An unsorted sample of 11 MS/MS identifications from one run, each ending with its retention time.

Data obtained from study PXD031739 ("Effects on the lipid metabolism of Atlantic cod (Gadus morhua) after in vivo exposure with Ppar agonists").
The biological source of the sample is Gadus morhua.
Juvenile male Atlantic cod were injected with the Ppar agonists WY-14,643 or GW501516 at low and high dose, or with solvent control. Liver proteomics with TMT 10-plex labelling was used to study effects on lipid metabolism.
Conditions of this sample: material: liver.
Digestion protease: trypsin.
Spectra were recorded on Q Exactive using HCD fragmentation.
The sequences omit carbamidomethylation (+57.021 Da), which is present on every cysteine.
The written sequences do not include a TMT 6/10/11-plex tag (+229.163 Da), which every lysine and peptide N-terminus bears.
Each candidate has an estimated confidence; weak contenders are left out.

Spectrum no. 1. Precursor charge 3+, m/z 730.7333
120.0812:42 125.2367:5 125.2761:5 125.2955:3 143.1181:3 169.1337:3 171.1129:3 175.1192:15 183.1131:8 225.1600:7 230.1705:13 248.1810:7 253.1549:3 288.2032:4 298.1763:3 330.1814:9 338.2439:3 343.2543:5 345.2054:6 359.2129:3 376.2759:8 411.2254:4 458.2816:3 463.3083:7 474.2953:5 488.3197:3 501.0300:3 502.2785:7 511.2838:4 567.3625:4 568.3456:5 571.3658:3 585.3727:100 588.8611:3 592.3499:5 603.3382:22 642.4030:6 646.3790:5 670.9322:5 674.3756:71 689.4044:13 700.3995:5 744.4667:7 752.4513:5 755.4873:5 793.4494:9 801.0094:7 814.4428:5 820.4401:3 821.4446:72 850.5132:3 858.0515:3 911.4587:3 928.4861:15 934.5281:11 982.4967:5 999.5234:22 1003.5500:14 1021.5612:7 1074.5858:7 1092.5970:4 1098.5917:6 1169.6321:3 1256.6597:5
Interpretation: LMEAFISAVANNDPSLIR
Est. probability: 0.99
Runners-up: none in contention
Matched peaks: 585.3727 [y5], 821.4446 [b5], 674.3756 [b4], 120.0812 [imm. F], 603.3382 [b3], 999.5234 [y9], 175.1192 [y1], 928.4861 [y8], 1003.5500 [b7-H2O], 230.1705 [cleaved tag], 934.5281 [b6], 793.4494 [a5], 1074.5858 [b8-H2O], 1021.5612 [b7], 1098.5917 [y10], 343.2543 [b1], 982.4967 [y9-NH3], 1256.6597 [y12], 568.3456 [y5-NH3], 646.3790 [a4], 474.2953 [b2], 700.3995 [y6], 814.4428 [y7], 288.2032 [y2], 1092.5970 [b8], 567.3625 [y5-H2O], 298.1763 [internal PSL], 911.4587 [y8-NH3], 143.1181 [internal AV-CO], 1169.6321 [y11], 171.1129 [internal AV], 488.3197 [y4]
Eluted at 90.6 min

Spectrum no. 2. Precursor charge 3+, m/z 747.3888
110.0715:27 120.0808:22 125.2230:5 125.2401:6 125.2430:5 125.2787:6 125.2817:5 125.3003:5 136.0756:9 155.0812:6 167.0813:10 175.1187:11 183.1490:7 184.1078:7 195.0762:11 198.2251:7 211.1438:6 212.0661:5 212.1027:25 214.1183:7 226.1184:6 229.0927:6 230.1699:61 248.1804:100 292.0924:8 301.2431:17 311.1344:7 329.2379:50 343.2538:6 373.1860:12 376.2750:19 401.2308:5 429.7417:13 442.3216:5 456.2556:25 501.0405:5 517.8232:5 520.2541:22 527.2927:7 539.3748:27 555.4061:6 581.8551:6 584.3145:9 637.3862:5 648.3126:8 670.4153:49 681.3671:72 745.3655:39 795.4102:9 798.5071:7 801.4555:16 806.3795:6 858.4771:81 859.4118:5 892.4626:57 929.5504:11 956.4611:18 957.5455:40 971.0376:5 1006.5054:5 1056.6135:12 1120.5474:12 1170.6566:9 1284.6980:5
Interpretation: VPIMMGVVNNPNPGAPTM[+15.9949]R
Est. probability: 0.99
Runners-up: none in contention
Matched peaks: 858.4771 [b6], 681.3671 [y7-CH4SO], 230.1699 [cleaved tag], 892.4626 [y9-CH4SO], 329.2379 [b1], 670.4153 [b4], 957.5455 [b7], 745.3655 [y7], 539.3748 [b3], 212.1027 [y3++], 456.2556 [y4-CH4SO], 520.2541 [y4], 956.4611 [y9], 301.2431 [a1], 801.4555 [b5], 373.1860 [y7++], 1056.6135 [b8], 1120.5474 [y11-CH4SO], 175.1187 [y1], 929.5504 [a7], 795.4102 [y8-CH4SO], 584.3145 [y6-CH4SO], 1170.6566 [b9], 648.3126 [y6], 183.1490 [internal PI-CO], 527.2927 [y5-CH4SO], 214.1183 [internal VN], 155.0812 [internal PG], 211.1438 [internal PI], 226.1184 [internal PGA], 229.0927 [internal NN], 1006.5054 [y10-CH4SO], 859.4118 [y8], 1284.6980 [b10]
Eluted at 67.6 min

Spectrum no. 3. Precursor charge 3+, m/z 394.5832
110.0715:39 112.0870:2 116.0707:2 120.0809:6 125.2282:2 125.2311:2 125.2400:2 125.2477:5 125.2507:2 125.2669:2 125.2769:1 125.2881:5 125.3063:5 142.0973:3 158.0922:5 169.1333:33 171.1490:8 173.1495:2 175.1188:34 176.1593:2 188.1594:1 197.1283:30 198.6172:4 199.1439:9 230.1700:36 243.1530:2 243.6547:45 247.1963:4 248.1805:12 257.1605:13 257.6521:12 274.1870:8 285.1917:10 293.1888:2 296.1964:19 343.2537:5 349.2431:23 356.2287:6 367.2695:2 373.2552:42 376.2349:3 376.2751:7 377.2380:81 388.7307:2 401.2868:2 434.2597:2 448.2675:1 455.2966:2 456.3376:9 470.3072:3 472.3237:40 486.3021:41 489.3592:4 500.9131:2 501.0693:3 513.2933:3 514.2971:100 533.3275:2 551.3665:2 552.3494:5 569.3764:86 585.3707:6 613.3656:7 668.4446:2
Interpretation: FHVPVVVR
Est. probability: 0.99
Runners-up: none in contention
Matched peaks: 514.2971 [b2], 569.3764 [y5], 377.2380 [b1], 373.2552 [y3], 486.3021 [a2], 472.3237 [y4], 110.0715 [imm. H], 230.1700 [cleaved tag], 175.1188 [y1], 169.1333 [internal VP-CO], 197.1283 [internal VP], 349.2431 [a1], 296.1964 [internal VPV], 257.1605 [y2-NH3], 257.6521 [b2++], 285.1917 [y5++], 199.1439 [internal VV], 171.1490 [internal VV-CO], 274.1870 [y2], 613.3656 [b3], 120.0809 [imm. F], 356.2287 [y3-NH3], 585.3707 [a3], 158.0922 [y1-NH3], 552.3494 [y5-NH3], 668.4446 [y6], 455.2966 [y4-NH3], 112.0870 [imm. R-NH3]
Eluted at 46.9 min

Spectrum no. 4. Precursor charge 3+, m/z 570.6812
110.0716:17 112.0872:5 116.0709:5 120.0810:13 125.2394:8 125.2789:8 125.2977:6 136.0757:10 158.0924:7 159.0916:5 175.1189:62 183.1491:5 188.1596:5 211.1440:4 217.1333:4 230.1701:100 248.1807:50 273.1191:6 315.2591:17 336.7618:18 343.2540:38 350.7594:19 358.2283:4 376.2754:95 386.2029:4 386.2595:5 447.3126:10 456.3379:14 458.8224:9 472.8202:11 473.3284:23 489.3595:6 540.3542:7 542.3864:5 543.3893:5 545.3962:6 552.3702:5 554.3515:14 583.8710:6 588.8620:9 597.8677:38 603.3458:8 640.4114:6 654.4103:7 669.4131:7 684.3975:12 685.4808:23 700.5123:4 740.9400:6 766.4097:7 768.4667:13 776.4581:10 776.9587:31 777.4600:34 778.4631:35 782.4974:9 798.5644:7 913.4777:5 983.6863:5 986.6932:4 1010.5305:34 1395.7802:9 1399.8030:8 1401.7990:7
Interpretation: LKPFYSILDR
Est. probability: 0.99
Runners-up: none in contention
Matched peaks: 230.1701 [cleaved tag], 175.1189 [y1], 343.2540 [b1], 597.8677 [b6++], 1010.5305 [y8], 350.7594 [b2++], 315.2591 [a1], 554.3515 [b5++], 120.0810 [imm. F], 768.4667 [b9++], 684.3975 [y9++], 472.8202 [b4++], 136.0757 [imm. Y], 588.8620 [b6-H2O++], 603.3458 [y5], 158.0924 [y1-NH3], 766.4097 [y6], 654.4103 [b7++], 273.1191 [y2-NH3], 913.4777 [y7], 112.0872 [imm. R-NH3], 386.2029 [y3-NH3], 700.5123 [b2]
Eluted at 69.3 min

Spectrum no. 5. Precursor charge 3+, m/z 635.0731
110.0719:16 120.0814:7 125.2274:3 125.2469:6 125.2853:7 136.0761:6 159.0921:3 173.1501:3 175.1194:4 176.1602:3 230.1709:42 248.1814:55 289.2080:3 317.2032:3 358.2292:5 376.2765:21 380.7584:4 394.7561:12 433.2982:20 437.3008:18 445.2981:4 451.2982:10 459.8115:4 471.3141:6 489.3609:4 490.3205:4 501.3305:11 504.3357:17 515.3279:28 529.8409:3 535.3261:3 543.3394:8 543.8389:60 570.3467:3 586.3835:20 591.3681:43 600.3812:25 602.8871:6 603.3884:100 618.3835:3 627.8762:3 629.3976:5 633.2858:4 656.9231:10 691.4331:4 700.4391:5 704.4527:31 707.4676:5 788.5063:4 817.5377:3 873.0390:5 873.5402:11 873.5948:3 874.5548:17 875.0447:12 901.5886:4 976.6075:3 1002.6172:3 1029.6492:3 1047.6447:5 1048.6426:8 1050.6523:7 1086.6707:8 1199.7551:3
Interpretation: KSNLQGILSAGK
Est. probability: 0.90
Runners-up: none in contention
Matched peaks: 543.8389 [b6++], 591.3681 [y4], 230.1709 [cleaved tag], 704.4527 [y5], 515.3279 [b5++], 600.3812 [b7++], 376.2765 [y1], 433.2982 [y2], 504.3357 [y3], 874.5548 [y7], 394.7561 [b3++], 656.9231 [b8++], 451.2982 [b4++], 1086.6707 [b6], 629.3976 [precursor-NH3+++], 700.4391 [b9++], 788.5063 [b3], 691.4331 [b9-H2O++], 901.5886 [b4], 1029.6492 [b5], 817.5377 [y6], 1199.7551 [b7], 1002.6172 [y8], 873.5948 [a4], 535.3261 [b6-NH3++]
Eluted at 52.5 min

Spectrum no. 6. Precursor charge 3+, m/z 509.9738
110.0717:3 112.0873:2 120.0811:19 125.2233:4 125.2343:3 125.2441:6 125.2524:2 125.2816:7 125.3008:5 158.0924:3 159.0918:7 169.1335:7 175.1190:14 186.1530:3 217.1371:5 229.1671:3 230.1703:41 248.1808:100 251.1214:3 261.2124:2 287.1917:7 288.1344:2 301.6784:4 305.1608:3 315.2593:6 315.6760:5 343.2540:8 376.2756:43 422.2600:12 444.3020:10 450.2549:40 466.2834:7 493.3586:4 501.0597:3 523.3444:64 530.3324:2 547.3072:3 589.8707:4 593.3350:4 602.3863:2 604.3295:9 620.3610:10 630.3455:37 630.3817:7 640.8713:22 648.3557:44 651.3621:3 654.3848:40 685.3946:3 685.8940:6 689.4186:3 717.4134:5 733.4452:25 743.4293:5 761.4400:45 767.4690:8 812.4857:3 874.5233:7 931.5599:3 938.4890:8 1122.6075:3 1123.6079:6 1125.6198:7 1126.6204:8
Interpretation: GYPTLIMFK
Est. probability: 0.99
Runners-up: none in contention
Matched peaks: 523.3444 [y2], 761.4400 [b5], 648.3557 [b4], 376.2756 [y1], 230.1703 [cleaved tag], 450.2549 [b2], 654.3848 [y3], 630.3455 [b4-H2O], 733.4452 [a5], 120.0811 [imm. F], 422.2600 [a2], 620.3610 [a4], 767.4690 [y4], 874.5233 [b6], 287.1917 [b1], 743.4293 [b5-H2O], 547.3072 [b3]
Eluted at 77.9 min

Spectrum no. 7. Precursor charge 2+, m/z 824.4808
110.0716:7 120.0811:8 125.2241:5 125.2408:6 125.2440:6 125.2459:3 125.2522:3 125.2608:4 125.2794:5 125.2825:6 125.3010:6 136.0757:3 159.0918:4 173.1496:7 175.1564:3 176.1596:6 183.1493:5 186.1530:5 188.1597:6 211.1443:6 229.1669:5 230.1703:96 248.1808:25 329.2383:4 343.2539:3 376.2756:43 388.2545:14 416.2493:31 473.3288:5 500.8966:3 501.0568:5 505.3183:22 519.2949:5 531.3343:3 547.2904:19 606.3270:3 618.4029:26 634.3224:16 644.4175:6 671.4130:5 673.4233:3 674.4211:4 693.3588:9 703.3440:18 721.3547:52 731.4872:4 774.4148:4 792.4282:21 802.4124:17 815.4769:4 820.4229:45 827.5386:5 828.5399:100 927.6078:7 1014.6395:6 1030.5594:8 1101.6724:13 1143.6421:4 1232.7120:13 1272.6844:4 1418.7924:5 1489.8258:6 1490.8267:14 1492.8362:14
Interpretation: WMSSVPILEK
Est. probability: 0.99
Runners-up: none in contention
Matched peaks: 828.5399 [y5], 230.1703 [cleaved tag], 721.3547 [b4], 820.4229 [b5], 376.2756 [y1], 416.2493 [b1], 618.4029 [y3], 505.3183 [y2], 792.4282 [a5], 547.2904 [b2], 703.3440 [b4-H2O], 802.4124 [b5-H2O], 634.3224 [b3], 388.2545 [a1], 1232.7120 [y9], 1101.6724 [y8], 693.3588 [a4], 1030.5594 [b7], 927.6078 [y6], 1014.6395 [y7], 211.1443 [internal PI], 519.2949 [a2], 183.1493 [internal PI-CO], 1143.6421 [b8], 815.4769 [precursor-H2O++], 1272.6844 [b9], 731.4872 [y4], 159.0918 [imm. W], 606.3270 [a3]
Eluted at 78.4 min

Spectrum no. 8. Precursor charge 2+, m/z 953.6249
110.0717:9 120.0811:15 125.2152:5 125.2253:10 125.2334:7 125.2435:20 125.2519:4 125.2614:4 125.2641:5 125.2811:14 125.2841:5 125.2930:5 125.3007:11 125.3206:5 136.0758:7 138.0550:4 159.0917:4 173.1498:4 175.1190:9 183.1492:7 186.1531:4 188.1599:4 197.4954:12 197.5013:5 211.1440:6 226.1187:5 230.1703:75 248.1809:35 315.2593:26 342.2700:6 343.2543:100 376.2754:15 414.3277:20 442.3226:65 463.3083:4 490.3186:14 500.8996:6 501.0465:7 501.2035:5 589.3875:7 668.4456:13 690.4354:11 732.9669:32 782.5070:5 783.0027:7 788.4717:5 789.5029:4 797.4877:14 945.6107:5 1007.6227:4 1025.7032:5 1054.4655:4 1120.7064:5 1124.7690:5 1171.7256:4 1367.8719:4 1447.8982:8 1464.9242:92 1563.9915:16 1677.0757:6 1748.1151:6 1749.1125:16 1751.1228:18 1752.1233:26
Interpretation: LVPGWVKPIIIGR
Est. probability: 0.99
Runners-up: none in contention
Matched peaks: 343.2543 [b1], 1464.9242 [y11], 230.1703 [cleaved tag], 442.3226 [b2], 732.9669 [y11++], 315.2593 [a1], 414.3277 [a2], 1563.9915 [y12], 797.4877 [internal PGWVK], 668.4456 [y6], 175.1190 [y1], 1447.8982 [y11-NH3], 183.1492 [internal PI-CO], 783.0027 [y12++ M+1], 211.1440 [internal PI], 782.5070 [y12++], 1124.7690 [y8], 1025.7032 [y7], 1367.8719 [y10], 159.0917 [imm. W]
Eluted at 77.4 min

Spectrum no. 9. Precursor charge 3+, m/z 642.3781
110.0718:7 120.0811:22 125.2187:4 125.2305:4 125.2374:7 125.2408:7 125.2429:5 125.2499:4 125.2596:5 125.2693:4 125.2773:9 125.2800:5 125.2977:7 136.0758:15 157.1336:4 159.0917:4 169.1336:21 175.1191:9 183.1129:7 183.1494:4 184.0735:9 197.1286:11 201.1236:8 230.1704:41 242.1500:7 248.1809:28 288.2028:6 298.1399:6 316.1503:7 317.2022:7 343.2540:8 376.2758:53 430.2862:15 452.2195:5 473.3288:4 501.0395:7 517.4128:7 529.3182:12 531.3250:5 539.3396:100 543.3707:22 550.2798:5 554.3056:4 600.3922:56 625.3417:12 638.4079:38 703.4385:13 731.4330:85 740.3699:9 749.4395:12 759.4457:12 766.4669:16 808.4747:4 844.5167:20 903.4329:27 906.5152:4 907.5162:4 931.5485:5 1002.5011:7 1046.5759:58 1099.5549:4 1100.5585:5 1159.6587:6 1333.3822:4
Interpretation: SLLGMLSDLQVYK
Est. probability: 0.99
Runners-up: none in contention
Matched peaks: 539.3396 [y2], 731.4330 [b5], 1046.5759 [b8], 600.3922 [b4], 376.2758 [y1], 230.1704 [cleaved tag], 638.4079 [y3], 543.3707 [b3], 844.5167 [b6], 766.4669 [y4], 136.0758 [imm. Y], 430.2862 [b2], 703.4385 [a5], 749.4395 [y4-NH3], 201.1236 [internal LS], 242.1500 [internal LQ], 183.1129 [internal LS-H2O], 317.2022 [b1], 316.1503 [internal LSD], 298.1399 [internal LSD-H2O], 1159.6587 [b9], 931.5485 [b7]
Eluted at 87.7 min

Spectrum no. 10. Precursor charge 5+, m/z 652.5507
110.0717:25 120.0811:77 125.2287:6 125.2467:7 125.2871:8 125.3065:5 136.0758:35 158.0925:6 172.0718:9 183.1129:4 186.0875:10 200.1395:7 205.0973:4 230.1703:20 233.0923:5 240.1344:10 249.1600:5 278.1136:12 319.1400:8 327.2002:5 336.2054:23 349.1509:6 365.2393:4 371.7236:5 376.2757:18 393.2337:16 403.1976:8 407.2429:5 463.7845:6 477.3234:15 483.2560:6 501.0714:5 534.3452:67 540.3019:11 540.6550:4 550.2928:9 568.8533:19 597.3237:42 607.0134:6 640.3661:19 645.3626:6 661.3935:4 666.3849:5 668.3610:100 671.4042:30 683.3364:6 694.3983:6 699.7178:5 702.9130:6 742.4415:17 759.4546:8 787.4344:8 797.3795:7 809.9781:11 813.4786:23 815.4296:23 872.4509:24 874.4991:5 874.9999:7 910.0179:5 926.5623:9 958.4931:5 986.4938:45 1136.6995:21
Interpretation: YFGAFGNLYNAETIM[+15.9949]ANPLIAAHGTK
Est. probability: 0.90
Runners-up: none in contention
Matched peaks: 668.3610 [b4], 120.0811 [imm. F], 534.3452 [y3], 986.4938 [b7], 597.3237 [b3], 136.0758 [imm. Y], 671.4042 [y4], 110.0717 [imm. H], 872.4509 [b6], 336.2054 [y4++], 815.4296 [b5], 813.4786 [y6], 1136.6995 [y9], 230.1703 [cleaved tag], 640.3661 [a4], 568.8533 [y9++], 376.2757 [y1], 742.4415 [y5], 393.2337 [b1], 477.3234 [y2], 278.1136 [internal YN], 540.3019 [b2], 186.0875 [internal NA], 926.5623 [y7], 172.0718 [internal GN], 319.1400 [internal FGN], 787.4344 [a5], 349.1509 [internal YNA], 158.0925 [internal NA-CO], 463.7845 [y7++], 407.2429 [y6++], 958.4931 [a7], 371.7236 [y5++], 327.2002 [y4-H2O++], 205.0973 [internal FG], 661.3935 [y11++], 365.2393 [a1]
Eluted at 75.2 min

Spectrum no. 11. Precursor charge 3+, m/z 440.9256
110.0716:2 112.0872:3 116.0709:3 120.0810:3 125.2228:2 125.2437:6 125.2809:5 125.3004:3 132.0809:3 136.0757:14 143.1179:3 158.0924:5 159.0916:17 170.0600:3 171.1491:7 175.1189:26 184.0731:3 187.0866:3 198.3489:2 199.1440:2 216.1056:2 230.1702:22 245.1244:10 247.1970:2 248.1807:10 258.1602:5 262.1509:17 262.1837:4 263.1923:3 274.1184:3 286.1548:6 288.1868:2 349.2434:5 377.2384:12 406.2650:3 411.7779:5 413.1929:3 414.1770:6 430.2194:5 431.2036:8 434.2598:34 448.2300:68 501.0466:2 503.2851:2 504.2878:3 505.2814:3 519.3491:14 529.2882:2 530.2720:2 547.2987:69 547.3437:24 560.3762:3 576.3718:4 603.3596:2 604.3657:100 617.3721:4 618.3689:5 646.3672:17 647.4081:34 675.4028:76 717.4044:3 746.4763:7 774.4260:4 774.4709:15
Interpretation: FGLGAVVWSR
Est. probability: 0.99
Runners-up: none in contention
Matched peaks: 604.3657 [b4], 675.4028 [b5], 547.2987 [y4], 448.2300 [y3], 434.2598 [b2], 647.4081 [a5], 175.1189 [y1], 547.3437 [b3], 230.1702 [cleaved tag], 262.1509 [y2], 159.0916 [imm. W], 646.3672 [y5], 774.4709 [b6], 519.3491 [a3], 377.2384 [b1], 245.1244 [y2-NH3], 431.2036 [y3-NH3], 171.1491 [internal VV-CO], 746.4763 [a6], 286.1548 [internal VW], 349.2434 [a1], 258.1602 [internal VW-CO], 158.0924 [y1-NH3], 430.2194 [y3-H2O], 774.4260 [y7], 576.3718 [a4], 274.1184 [internal WS], 120.0810 [imm. F], 717.4044 [y6], 112.0872 [imm. R-NH3], 406.2650 [a2], 199.1440 [internal VV], 216.1056 [y3-NH3++], 530.2720 [y4-NH3], 529.2882 [y4-H2O]
Eluted at 75.7 min